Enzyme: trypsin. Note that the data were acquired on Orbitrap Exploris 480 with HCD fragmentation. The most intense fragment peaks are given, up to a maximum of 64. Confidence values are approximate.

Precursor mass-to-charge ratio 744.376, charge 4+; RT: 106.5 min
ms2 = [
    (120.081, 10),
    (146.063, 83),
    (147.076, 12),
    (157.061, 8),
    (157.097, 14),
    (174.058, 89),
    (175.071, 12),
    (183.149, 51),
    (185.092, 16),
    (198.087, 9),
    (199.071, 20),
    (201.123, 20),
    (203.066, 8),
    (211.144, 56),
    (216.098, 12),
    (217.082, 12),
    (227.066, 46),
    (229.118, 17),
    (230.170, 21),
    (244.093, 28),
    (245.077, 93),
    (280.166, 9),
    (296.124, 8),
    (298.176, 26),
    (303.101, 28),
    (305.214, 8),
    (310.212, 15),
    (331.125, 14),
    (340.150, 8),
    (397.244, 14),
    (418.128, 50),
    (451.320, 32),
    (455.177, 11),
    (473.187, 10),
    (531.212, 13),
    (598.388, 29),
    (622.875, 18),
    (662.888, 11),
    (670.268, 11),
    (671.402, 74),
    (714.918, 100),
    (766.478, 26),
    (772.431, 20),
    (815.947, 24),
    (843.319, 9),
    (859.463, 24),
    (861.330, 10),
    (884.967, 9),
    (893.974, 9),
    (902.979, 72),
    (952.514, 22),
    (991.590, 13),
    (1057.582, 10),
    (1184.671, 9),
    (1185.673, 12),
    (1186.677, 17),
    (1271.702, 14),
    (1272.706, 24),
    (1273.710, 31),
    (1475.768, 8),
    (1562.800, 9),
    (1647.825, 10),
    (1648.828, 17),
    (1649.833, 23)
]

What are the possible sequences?
[+42.0106]-MEDLDQSPLVSSSDSPPRPQPAFK[+304.2071]
Confidence: 0.99

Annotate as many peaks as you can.
ion	m/z
y1	451.320
y2	598.388
y4	766.478
y6	991.590
y8++	622.875
y9++	671.402
y10++	714.918
y11++	772.431
y12++	815.947
y13++	859.463
y14++	902.979
y15++	952.514
y17++	1057.582
b1	174.058
b2	303.101
b3	418.128
b4	531.212
b7	861.330
y9-NH3++	662.888
y14-H2O++	893.974
b7-H2O	843.319
a1	146.063
internal-SS-CO	147.076
internal-SS-H2O	157.061
internal-SP-CO	157.097
internal-SS	175.071
internal-PL-CO	183.149
internal-SP	185.092
internal-QS-H2O	198.087
internal-DL-CO	201.123
internal-SD	203.066
internal-PL	211.144
internal-QS	216.098
internal-ED-CO	217.082
internal-ED-H2O	227.066
internal-DL	229.118
internal-DQ	244.093
internal-ED	245.077
internal-SPL-H2O	280.166
internal-SPL	298.176
internal-PLV	310.212
internal-DQS	331.125
internal-SPLV	397.244
internal-EDLD	473.187
immonium F	120.081
cleaved tag	305.214

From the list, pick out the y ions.
y1, y2, y4, y6, y8, y9, y10, y11, y12, y13, y14, y15 and y17.